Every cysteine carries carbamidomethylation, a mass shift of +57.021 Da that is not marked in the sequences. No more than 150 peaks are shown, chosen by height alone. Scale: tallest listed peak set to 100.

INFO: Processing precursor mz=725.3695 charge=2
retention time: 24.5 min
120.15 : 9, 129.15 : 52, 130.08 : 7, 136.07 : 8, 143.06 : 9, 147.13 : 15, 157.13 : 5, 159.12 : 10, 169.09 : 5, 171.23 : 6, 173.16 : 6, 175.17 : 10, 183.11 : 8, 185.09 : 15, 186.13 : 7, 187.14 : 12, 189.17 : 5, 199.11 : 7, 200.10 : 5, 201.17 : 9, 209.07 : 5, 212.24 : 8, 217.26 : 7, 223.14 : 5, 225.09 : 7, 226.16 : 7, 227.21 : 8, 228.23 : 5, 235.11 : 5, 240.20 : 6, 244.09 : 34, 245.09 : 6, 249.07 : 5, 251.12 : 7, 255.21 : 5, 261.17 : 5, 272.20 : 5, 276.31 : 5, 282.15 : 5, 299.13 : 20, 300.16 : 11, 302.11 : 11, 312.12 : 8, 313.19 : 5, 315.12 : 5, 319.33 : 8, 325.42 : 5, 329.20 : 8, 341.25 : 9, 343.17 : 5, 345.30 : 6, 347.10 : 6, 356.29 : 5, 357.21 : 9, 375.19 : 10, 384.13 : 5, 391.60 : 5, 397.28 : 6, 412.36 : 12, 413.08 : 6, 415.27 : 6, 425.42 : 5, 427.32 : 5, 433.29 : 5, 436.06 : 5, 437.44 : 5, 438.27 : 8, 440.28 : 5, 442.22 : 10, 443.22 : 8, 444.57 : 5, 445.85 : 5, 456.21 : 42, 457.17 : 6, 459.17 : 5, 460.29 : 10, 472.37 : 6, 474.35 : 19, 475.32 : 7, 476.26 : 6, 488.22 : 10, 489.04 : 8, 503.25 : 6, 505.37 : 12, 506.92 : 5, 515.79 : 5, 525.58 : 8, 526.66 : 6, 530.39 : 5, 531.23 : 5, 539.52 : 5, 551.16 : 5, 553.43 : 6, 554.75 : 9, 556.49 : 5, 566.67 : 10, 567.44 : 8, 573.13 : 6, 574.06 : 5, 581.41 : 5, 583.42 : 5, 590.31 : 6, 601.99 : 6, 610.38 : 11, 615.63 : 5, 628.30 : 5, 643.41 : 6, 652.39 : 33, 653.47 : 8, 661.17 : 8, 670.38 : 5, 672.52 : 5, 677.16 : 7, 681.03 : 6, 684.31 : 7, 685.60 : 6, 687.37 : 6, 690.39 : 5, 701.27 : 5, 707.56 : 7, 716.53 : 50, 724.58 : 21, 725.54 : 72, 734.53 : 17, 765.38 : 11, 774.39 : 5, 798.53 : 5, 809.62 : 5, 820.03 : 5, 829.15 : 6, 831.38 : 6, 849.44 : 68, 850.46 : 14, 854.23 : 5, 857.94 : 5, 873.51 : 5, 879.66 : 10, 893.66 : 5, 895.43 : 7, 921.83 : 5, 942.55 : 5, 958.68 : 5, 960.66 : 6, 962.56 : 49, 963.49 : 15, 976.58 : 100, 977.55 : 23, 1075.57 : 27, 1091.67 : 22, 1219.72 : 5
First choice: ETKDPNIFSVSGR
Estimated confidence: 0.99
Monoisotopic mass: 1448.7260 Da
Intensity explained: 26%
Bonds covered: 9 of 12
From protein: Large ribosomal subunit assembly factor BipA (bipA, P57508)
Residues: 349-361
Annotation: 175.17: y1, 319.33: y3, 505.37: y5, 652.39: y6, 765.38: y7, 879.66: y8, 976.58: y9, 1091.67: y10, 1219.72: y11, 474.35: b4, 798.53: b7, 958.68: y9-H2O, 341.25: b3-H2O, 456.21: b4-H2O, 553.43: b5-H2O, 716.53: prec-H2O++, 120.15: imm. F, 457.17: b4-H2O M+1, 475.32: b4 M+1, 653.47: y6 M+1, 977.55: y9 M+1

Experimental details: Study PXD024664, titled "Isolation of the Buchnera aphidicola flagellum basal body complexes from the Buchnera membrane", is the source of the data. The sample is from Buchnera aphidicola str. APS (Acyrthosiphon pisum). Sample details: strain: APS (symbiont of Acyrthosiphon pisum); material: Buchnera cells isolated from pea aphids; host: Acyrthosiphon pisum line LSR1, 4th instar. The digest was prepared with trypsin. Instrument | Orbitrap Fusion. Fragments were measured at unit resolution, so match them within 0.5 m/z.